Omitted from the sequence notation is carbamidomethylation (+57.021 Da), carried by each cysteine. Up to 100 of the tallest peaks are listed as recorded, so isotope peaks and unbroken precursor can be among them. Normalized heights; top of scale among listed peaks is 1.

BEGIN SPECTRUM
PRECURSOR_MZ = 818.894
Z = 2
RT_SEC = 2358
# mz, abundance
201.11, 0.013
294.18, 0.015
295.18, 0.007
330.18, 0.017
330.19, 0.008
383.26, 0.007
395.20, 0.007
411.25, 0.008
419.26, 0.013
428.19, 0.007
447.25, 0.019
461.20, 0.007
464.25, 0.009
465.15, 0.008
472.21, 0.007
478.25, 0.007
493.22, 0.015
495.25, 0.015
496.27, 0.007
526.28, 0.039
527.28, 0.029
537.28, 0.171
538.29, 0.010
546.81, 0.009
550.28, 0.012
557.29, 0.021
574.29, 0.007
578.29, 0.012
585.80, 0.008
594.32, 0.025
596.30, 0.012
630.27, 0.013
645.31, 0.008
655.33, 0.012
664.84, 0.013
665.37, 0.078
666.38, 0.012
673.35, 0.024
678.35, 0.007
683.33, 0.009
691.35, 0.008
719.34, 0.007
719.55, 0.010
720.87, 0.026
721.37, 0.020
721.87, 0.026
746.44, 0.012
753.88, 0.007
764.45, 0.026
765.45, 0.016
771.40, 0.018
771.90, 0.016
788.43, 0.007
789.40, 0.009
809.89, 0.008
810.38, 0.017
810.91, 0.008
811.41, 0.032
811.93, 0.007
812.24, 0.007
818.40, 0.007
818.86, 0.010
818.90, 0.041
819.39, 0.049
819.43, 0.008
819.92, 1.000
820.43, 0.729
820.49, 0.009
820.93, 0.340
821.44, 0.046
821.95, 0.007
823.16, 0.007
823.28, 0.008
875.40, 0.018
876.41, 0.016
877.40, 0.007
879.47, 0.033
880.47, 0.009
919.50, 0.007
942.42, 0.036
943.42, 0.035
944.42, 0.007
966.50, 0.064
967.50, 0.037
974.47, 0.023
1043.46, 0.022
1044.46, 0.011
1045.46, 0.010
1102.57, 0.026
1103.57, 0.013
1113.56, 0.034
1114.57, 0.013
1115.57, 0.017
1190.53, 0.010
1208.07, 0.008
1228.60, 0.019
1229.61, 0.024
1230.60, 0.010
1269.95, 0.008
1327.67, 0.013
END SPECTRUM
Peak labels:
ion	m/z
y3+ +WCK	493.22
y4+ +H	630.27
y7+ +PSQ	942.42
y8+ +T	1043.46
y9+ +F	1190.53
y10++ +V	645.31
b4+	447.25
b5+ +F	594.32
b3-H2O+	330.18
a4+	419.26
prec-H2O++	809.89
prec-NH3++	810.38
y7+ M+1	943.42
y7+ M+2	944.42
y8+ M+1	1044.46
y8+ M+2	1045.46
Top hit: VTFVFTPSQHWCK (almost certain, 99%)
Elemental formula: C77H109N19O19S
Theoretical neutral mass: 1635.7868 Da
Neutral mass: 1635.773 Da

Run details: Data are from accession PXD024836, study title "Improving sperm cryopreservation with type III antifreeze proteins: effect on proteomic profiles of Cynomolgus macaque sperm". The sample: organism: Macaca fascicularis; material: sperm. The proteins had been digested by trypsin. The mass spectrometer was timsTOF Pro.